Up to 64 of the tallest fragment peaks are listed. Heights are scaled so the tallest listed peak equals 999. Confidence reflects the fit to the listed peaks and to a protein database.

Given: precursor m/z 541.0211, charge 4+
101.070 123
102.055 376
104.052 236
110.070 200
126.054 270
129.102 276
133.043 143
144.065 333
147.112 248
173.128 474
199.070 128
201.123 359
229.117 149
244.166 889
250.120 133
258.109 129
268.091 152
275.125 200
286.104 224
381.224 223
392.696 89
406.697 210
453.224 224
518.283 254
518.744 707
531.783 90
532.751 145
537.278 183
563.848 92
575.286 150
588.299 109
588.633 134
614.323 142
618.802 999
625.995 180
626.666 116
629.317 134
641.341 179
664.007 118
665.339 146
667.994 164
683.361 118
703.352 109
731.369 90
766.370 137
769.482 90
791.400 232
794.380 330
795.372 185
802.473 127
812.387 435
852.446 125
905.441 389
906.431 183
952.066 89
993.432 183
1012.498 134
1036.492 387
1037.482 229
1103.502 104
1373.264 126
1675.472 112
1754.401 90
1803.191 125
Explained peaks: y10²⁺ at 618.80 | y2 at 244.17 | y8²⁺ at 518.74 | int. IS-CO at 173.13 | b6 at 812.39 | y7 at 905.44 | imm E at 102.06 | int. IS at 201.12 | a1 at 144.07 | b6-H2O at 794.38 | y1-H2O at 129.10 | y4 at 518.28 | y1 at 147.11 | imm M at 104.05 | y6 at 791.40 | y7²⁺ at 453.22 | b2 at 286.10 | y3 at 381.22 | b6²⁺ at 406.70 | int. HH at 275.13 | imm H at 110.07 | b4-H2O at 537.28 | y15³⁺ at 626.00 | b2-H2O at 268.09 | y9²⁺ at 575.29 | b5-H2O at 665.34 | imm C(cam) at 133.04 | y14³⁺ isotope at 588.63 | b8 at 1012.50 | a2 at 258.11 | imm Q at 101.07 | y16³⁺ at 664.01 | y14³⁺ at 588.30
Possible peptides:
* (ac)-ENIRQEISIMNC(cam)LHHPK, near certain
Molecular formula: C91H149N29O28S2
Precursor error: -0.7 ppm
Share of listed intensity explained: 68%
Protein match: Myosin light chain kinase, smooth muscle (MYLK, Q15746)
Observed mass: 2160.055 Da

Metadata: Sample source (organism): Homo sapiens. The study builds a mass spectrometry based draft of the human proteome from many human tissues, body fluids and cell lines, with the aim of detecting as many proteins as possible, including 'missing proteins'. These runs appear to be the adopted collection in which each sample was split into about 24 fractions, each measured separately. The enzyme used for digestion was trypsin. Fragmentation = HCD.